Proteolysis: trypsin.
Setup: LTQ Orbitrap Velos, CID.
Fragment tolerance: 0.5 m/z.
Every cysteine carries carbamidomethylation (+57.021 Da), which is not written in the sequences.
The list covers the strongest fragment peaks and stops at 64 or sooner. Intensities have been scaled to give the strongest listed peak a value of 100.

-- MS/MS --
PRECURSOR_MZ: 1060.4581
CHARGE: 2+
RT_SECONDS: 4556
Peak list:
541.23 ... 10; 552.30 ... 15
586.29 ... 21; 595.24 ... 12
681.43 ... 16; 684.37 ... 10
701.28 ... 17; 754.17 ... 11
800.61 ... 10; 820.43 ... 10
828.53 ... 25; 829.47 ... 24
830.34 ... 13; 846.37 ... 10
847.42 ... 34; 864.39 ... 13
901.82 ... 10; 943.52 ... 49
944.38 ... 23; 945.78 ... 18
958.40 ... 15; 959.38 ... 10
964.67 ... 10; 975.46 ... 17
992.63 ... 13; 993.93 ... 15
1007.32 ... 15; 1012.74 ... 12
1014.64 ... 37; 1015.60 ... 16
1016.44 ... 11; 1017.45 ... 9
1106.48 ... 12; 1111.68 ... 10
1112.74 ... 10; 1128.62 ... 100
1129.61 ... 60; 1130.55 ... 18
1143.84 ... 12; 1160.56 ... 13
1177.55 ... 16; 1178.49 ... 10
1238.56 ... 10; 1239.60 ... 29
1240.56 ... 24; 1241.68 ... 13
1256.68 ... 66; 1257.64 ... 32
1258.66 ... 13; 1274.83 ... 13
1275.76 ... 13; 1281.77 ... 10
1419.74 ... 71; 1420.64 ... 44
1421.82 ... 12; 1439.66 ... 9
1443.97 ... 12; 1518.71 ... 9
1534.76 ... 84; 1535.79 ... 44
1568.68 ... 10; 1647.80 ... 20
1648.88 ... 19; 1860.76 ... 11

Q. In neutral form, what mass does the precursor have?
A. Multiplying (m/z − 1.00728) by 2 gives a neutral mass of 2118.902 Da.

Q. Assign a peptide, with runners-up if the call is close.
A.
1. DNENLDYQNADFEYEIK, probability 0.99

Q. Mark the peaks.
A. 1128.62 is y9, 1534.76 is y12, 1419.74 is y11, 1256.68 is y10, 1129.61 is y9 M+1, 943.52 is y7, 1535.79 is y12 M+1, 1420.64 is y11 M+1, 1014.64 is y8, 847.42 is b7-NH3, 1257.64 is y10 M+1, 1239.60 is y10-NH3, 828.53 is y6, 1240.56 is y10-NH3 M+1, 944.38 is y7 M+1, 586.29 is b5, 1647.80 is y13, 1648.88 is y13 M+1, 701.28 is b6, 975.46 is b8-NH3, 1177.55 is b10, 1015.60 is y8 M+1, 681.43 is y5, 552.30 is y4, 1160.56 is b10-NH3, 864.39 is b7, 1106.48 is b9, 1860.76 is b15, 1178.49 is b10 M+1, 684.37 is b6-NH3, 846.37 is b7-H2O, 1568.68 is b13, 1439.66 is b12

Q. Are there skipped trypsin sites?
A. No, none.

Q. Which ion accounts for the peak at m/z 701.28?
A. Identity of m/z 701.28: b6 - the first 6 residues (DNENLD), charge 1+.

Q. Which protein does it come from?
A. ATP-binding cassette domain-containing protein (FEF30_02415, A0ABD4SXJ6, Mesomycoplasma hyopneumoniae), residues 4 to 20; number of other genes with the same peptide: 1.